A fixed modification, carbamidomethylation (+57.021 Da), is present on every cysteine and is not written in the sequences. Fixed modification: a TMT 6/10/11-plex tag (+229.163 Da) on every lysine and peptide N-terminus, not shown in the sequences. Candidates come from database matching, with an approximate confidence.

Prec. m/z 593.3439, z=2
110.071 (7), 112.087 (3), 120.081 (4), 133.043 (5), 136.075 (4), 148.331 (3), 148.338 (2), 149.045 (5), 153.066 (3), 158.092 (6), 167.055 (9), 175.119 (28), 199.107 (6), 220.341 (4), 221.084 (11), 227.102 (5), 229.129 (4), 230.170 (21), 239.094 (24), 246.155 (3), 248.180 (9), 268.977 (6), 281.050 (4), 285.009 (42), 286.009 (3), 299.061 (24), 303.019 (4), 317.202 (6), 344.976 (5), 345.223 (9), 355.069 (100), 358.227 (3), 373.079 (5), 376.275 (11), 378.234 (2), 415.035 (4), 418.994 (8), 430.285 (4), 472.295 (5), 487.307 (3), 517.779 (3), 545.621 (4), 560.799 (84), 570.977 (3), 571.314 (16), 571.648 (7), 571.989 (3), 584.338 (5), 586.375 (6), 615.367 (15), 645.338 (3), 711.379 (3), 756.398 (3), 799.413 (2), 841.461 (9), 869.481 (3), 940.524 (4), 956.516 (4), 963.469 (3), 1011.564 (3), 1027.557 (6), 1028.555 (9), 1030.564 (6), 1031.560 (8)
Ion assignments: 175.119 (y(1) +R), 246.155 (y(2) +A), 345.223 (y(3) +V), 571.314 (y(5) +PE), 756.398 (y(7) +GQ), 869.481 (y(8) +L), 317.202 (b(1) +S), 430.285 (b(2) +L), 487.307 (b(3) +G), 615.367 (b(4) +Q), 841.461 (b(6) +PE), 940.524 (b(7) +V), 1011.564 (b(8) +A), 158.092 (y(1)-NH3), 229.129 (y(2)-NH3), 584.338 (precursor-H2O++), 112.087 (R-NH3 immonium), 230.170 (cleaved tag)
Best match: SLGQPEVAR (firm)
Elemental formula: C48[13C]4H89N14[15N]O16
Cleavages seen: 7 of 8
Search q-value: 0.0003

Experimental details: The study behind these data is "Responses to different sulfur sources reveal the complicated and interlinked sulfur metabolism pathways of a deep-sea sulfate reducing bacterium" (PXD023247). Species: Oceanidesulfovibrio marinus. A sulfate-reducing bacterium isolated from deep-sea cold seep sediment was grown in sulfate-reducing medium with different added sulfur sources (sulfate, thiosulfate, sulfite, sulfide) or incubated in situ at a cold seep versus the laboratory, and its proteome was compared by TMT-labelled quantitative proteomics. The runs are high-pH reverse-phase fractions of a pooled TMT-labelled peptide mixture. Conditions of this sample: run type: fraction series; strain: CS1; material: cells. Protease for the digest: trypsin. Mass spectrometer: Q Exactive Plus. Fragmentation method: HCD.